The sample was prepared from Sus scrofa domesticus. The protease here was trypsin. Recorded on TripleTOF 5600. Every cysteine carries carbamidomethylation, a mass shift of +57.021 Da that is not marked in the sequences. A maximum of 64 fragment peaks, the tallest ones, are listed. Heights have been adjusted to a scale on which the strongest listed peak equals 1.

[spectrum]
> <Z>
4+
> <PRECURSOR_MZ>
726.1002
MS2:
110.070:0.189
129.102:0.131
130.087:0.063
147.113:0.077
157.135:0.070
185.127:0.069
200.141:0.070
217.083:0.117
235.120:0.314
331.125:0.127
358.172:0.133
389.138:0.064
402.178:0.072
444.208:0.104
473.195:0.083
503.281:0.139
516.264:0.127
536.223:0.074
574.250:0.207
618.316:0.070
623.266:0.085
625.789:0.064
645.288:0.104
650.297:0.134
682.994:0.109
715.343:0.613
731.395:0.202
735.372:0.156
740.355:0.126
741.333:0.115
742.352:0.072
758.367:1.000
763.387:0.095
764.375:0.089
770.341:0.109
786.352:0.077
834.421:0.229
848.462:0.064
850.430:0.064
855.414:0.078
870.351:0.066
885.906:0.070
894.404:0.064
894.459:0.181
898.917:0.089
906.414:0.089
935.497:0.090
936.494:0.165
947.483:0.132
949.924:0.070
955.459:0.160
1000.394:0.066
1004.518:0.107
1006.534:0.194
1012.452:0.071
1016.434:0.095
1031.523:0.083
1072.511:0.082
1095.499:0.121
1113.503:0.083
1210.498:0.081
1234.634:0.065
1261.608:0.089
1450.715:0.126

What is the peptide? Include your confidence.
LATDKNDPHLCDFIETHYLDEQVK
Posterior probability: 99%

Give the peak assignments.
ion	m/z
y1 +K	147.11
y4 +EQV	503.28
y5 +D	618.32
y6 +L	731.40
y7 +Y	894.46
y8 +H	1031.52
y8++	516.26
y10 +ET	1261.61
y14++	898.92
y15++ +L	955.46
y16+++ +H	682.99
y17++ +P	1072.51
y17+++	715.34
y22+++	906.41
b2 +LA	185.13
b7	758.37
b8 +P	855.41
y1-H2O	129.10
y1-NH3	130.09
b7-H2O	740.36
b7-NH3	741.33
a2	157.14
int. TD	217.08
int. PH	235.12
int. DKN	358.17
int. THY	402.18
int. PHLCD	623.27
immonium H	110.07

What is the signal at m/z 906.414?
At m/z 906.414: y22+++, corresponding to the last 22 residues (TDKNDPHLCDFIETHYLDEQVK), charge 3+.

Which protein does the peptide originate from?
Ferritin (A0A8D0ZW07), residues 121 to 144; it is shared, with other genes numbering 3.

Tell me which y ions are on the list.
y1, y4, y5, y6, y7, y8, y10, y14, y15, y16, y17 and y22.